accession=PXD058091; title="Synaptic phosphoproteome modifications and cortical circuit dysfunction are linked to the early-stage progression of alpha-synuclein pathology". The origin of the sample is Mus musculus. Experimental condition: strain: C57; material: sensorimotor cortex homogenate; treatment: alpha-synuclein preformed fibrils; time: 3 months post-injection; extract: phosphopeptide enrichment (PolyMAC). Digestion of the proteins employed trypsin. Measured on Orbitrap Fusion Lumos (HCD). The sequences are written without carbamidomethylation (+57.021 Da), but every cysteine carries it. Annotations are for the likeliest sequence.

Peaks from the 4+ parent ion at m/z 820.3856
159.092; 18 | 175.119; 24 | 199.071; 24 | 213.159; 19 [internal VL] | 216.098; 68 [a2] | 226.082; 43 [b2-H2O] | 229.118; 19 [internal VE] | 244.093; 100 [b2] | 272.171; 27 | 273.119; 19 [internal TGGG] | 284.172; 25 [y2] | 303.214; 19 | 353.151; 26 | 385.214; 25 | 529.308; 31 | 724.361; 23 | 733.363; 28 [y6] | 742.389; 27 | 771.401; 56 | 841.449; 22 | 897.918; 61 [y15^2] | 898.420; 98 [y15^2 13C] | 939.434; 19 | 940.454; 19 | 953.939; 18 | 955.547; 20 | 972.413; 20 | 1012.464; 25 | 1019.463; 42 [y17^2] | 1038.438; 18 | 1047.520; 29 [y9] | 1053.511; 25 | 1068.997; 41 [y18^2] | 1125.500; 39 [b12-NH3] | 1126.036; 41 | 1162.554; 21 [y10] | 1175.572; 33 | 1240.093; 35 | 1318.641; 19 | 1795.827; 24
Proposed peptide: NETGGGEGVEVLVNEPYEKDDGEKGQYTHK
Confidence in the match: 90%
Modified residues: none; Chemical formula: C139H212N38O54; Monoisotopic mass: 3277.5011 Da; Share of listed intensity explained: 51%; Backbone bonds with an ion: 8 of 29; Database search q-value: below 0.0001; Protein match: Phosphatidylinositol transfer protein alpha isoform (Pitpna, P53810); Order not fixed by the main ion series: N1-E2, T3-L12, N14-E15, P16-D20, G22-K24, G25-T28, H29-K30